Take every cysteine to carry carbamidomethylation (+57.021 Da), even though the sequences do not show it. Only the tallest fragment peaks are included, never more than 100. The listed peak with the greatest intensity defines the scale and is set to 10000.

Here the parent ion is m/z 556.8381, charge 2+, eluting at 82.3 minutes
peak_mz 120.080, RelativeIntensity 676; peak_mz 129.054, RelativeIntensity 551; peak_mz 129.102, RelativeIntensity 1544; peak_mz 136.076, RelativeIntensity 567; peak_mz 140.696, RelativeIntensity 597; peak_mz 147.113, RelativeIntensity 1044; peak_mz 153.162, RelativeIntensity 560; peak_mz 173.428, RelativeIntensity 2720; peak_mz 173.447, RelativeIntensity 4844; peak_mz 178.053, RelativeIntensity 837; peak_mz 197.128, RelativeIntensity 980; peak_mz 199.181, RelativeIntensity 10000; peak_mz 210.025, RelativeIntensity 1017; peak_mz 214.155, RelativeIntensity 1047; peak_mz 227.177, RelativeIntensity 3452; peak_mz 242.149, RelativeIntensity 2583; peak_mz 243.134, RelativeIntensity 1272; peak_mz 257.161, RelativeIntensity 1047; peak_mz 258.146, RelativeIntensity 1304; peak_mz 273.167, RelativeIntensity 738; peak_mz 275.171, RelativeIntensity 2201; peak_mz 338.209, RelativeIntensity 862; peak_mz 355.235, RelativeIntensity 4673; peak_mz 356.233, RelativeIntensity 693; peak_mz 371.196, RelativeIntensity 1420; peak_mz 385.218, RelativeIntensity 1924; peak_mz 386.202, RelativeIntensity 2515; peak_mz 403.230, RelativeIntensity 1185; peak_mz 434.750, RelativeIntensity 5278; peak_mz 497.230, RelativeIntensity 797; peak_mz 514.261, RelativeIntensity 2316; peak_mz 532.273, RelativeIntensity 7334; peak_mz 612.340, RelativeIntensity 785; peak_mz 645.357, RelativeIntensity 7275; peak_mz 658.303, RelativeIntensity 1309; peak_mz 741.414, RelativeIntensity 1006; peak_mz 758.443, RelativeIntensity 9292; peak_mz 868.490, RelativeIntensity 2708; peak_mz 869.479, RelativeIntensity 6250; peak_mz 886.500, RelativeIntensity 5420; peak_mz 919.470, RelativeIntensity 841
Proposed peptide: LLQLIEQQK
Conf.: almost certain
Modifications: none
Mass error: +1.4 ppm
Share of listed intensity explained: 82%
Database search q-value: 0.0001
Stretches of unproven order: none
Fragment annotation:
129.102,y1-H2O
147.113,y1
199.181,a2
214.155,internal-LQ-CO
227.177,b2
242.149,internal-LQ
243.134,internal-IE
257.161,y2-H2O
258.146,y2-NH3
275.171,y2
338.209,b3-NH3
355.235,b3
371.196,internal-IEQ
385.218,y3-H2O
386.202,y3-NH3
403.230,y3
434.750,y7-H2O²⁺
514.261,y4-H2O
532.273,y4
645.357,y5
741.414,y6-NH3
758.443,y6
868.490,y7-H2O
869.479,y7-NH3
886.500,y7

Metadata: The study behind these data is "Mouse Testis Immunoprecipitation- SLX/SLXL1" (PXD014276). The material is from Mus musculus. Recorded for this sample: material: testis lysate; treatment: SLX/SLXL1 antibody immunoprecipitation. Proteins were proteolysed with trypsin. The peptide ions were fragmented by HCD.